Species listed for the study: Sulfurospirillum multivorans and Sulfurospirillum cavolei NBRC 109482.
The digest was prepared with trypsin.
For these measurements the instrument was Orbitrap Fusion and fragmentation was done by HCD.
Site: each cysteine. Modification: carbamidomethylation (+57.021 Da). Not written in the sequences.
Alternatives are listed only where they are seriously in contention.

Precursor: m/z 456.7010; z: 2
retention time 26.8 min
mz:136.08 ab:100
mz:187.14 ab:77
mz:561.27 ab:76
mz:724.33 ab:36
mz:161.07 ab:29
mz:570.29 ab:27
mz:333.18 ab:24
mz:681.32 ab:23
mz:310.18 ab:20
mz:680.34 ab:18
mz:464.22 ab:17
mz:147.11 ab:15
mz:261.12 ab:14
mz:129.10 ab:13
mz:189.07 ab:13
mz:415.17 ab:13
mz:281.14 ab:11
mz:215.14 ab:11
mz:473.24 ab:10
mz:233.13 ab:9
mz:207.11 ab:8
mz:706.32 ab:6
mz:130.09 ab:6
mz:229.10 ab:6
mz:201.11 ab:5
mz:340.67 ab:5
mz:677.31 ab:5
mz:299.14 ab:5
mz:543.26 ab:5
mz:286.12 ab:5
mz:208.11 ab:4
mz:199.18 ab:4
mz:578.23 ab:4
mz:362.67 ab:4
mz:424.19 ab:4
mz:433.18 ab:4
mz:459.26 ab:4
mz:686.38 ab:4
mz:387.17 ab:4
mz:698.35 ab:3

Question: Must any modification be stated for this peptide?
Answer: No, none to report.

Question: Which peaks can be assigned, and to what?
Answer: 129.10 y_1-H2O, 130.09 y_1-NH3, 136.08 immonium Y, 147.11 y_1, 161.07 a_2, 189.07 b_2, 201.11 int. PM-CO, 229.10 int. PM, 233.13 int. YP-CO, 261.12 int. YP, 281.14 y_5^2, 286.12 int. PMG, 333.18 y_3, 362.67 y_6^2, 415.17 int. PMGE, 464.22 y_4, 543.26 y_5-H2O, 561.27 y_5, 706.32 y_6-H2O, 724.33 y_6

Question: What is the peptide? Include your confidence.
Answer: GMYPMGEK (prob. 99%)

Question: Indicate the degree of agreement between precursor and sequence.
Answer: The theoretical m/z is 456.7013, which gives an error of -0.7 ppm.